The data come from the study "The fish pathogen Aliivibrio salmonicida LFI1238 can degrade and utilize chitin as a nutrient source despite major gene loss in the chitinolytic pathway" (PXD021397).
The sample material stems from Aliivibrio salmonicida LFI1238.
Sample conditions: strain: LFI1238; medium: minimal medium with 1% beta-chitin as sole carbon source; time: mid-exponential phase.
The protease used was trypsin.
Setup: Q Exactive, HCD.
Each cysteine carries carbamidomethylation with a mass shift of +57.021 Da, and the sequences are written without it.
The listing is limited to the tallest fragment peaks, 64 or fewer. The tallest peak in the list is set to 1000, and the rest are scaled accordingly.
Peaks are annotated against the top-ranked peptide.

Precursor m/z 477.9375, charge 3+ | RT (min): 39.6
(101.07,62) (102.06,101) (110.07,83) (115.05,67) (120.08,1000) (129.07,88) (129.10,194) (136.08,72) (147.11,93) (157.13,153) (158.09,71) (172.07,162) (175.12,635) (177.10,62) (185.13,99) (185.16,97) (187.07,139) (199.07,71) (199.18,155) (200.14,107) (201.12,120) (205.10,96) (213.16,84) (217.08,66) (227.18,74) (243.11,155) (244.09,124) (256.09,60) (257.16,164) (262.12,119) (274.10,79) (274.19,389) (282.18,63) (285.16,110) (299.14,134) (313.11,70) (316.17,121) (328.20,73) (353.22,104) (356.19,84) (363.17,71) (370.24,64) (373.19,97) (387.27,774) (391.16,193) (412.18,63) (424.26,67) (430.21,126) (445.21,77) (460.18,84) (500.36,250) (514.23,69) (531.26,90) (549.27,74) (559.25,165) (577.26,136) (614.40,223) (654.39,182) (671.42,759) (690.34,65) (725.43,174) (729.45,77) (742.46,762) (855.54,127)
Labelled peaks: internal-AG-28 (101.07), immonium E (102.06), internal-GG (115.05), immonium F (120.08), internal-AG (129.07), internal-LA-28 (157.13), y1-17 (158.09), internal-GN (172.07), y1 (175.12), a2 (177.10), internal-LA (185.13), internal-VL-28 (185.16), internal-GE (187.07), internal-ES-18 (199.07), internal-II-28 (199.18), b2 (205.10), internal-VL (213.16), internal-ES (217.08), internal-II (227.18), internal-AGN (243.11), internal-GGE (244.09), internal-GES-18 (256.09), y2-17 (257.16), b3 (262.12), internal-GES (274.10), y2 (274.19), internal-GNI (285.16), internal-LAGN (356.19), a4 (363.17), y3-17 (370.24), y3 (387.27), b4 (391.16), b5-18 (460.18), y4 (500.36), a6 (549.27), b6-18 (559.25), b6 (577.26), y5 (614.40), y6-17 (654.39), y6 (671.42), b7 (690.34), y7-17 (725.43), y7 (742.46), y8 (855.54)
Best match: FGGESVLAGNIIVR (0.99)
Molecular formula: C64H106N18O19
Theoretical neutral mass: 1430.7882 Da
Mass error: +1.7 ppm
Explained intensity: 82%
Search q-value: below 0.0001
Protein match: Large ribosomal subunit protein bL27 (rpmA, B6EL42)